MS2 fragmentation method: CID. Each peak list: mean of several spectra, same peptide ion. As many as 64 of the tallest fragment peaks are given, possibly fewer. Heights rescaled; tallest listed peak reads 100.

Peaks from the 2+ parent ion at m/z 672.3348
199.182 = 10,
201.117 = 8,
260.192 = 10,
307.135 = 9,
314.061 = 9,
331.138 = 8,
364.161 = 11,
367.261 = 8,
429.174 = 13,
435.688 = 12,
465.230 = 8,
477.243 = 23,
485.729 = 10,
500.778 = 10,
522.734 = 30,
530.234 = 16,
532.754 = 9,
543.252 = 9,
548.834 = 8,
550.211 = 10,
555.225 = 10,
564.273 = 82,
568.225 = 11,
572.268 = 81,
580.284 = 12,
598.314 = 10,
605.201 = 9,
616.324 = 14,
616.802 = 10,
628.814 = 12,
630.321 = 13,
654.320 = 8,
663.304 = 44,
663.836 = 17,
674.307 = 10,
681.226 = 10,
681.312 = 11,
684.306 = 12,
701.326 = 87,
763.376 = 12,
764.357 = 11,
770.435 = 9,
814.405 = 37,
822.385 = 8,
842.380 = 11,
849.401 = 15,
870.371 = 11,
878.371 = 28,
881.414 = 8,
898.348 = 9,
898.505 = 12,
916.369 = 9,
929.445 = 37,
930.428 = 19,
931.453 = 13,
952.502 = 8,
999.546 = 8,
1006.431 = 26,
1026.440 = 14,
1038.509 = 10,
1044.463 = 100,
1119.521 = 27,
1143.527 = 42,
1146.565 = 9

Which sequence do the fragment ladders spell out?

Neutral precursor mass: 1342.655 Da, from m/z 672.3348 at charge 2+.

Starting from water plus a proton (19.018), the y series reads from the C-terminus:
y 307.135: +288.117 = a gap, not read here
y 364.161: +57.026 = G
y 477.243: +113.082 = L/I
y 564.273: +87.030 = S
y 701.326: +137.053 = H
y 814.405: +113.079 = L/I
y 929.445: +115.040 = D
y 1044.463: +115.018 = D
y 1143.527: +99.064 = V
Beyond the last y ion, up to the whole peptide (MH+): 200.14 = perhaps L/I + S, or T + V (order unknown)

In the b series, reading runs from the N-terminus and begins at a proton (1.007):
b2 201.117: +200.110 = perhaps L/I + S, or T + V (order unknown)
b 530.234: +329.117 = a gap, not read here

Partial sequence: (200.110 Da)VDDLHSLG(288.117 Da). Read L as L or I.

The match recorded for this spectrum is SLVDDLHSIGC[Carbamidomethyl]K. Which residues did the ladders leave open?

200.110: SL, 200.116 by calculation
288.117: C[Carbamidomethyl]K, 288.126 by calculation
Its calculated mass is 1342.655 Da, and the precursor gives 1342.655.

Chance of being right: 0.99
Peak labels:
* 201.117 = b(2)
* 307.135 = y(2)
* 331.138 = internal IGC[Carbamidomethyl]
* 364.161 = y(3)
* 465.230 = y(8)++
* 477.243 = y(4)
* 522.734 = y(9)++
* 530.234 = b(5)
* 564.273 = y(5)
* 572.268 = y(10)++
* 628.814 = y(11)++
* 663.304 = parent-H2O++
* 684.306 = y(6)-NH3
* 701.326 = y(6)
* 814.405 = y(7)
* 849.401 = b(8)-H2O
* 929.445 = y(8)
* 1026.440 = y(9)-H2O
* 1044.463 = y(9)
* 1143.527 = y(10)